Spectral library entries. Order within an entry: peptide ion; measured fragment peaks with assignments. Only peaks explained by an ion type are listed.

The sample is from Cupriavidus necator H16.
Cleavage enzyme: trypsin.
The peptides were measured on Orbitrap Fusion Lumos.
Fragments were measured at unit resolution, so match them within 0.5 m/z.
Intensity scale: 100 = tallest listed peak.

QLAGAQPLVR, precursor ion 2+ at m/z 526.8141
175.0	33	y1
214.1	46	a2
225.1	22	b2-NH3
242.0	26	b2
274.1	26	y2
424.1	23	b5-NH3
484.2	47	y4
517.7	65	prec-H2O^2
683.3	30	y6
740.3	28	y7
811.3	100	y8
812.2	26	y8 iso1
Probability: 0.99

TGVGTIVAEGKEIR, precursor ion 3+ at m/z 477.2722
159.0	42	b2
240.1	25	b3-H2O
315.0	27	b4
414.9	25	b9^2
558.2	38	y10^2
587.2	90	y11^2
602.3	41	y5
636.3	58	y12^2
665.2	24	y13^2
731.3	87	y6
732.2	31	y6 iso1
802.4	100	y7
901.4	78	y8
902.4	56	y8 iso1
Probability: 0.99

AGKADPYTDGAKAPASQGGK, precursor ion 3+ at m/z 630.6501
328.0	16	b4
372.0	23	y4-NH3
389.1	16	y4
396.8	20	y13^3
486.2	46	y11^2
540.1	24	b6
594.7	18	y13^2
623.6	52	b13^2
644.3	81	y7
715.3	36	y8
724.8	100	y15^2
782.0	33	y16^2
804.4	23	b8
817.2	40	y17^2
843.3	18	y9
1246.7	17	b13
Probability: 0.99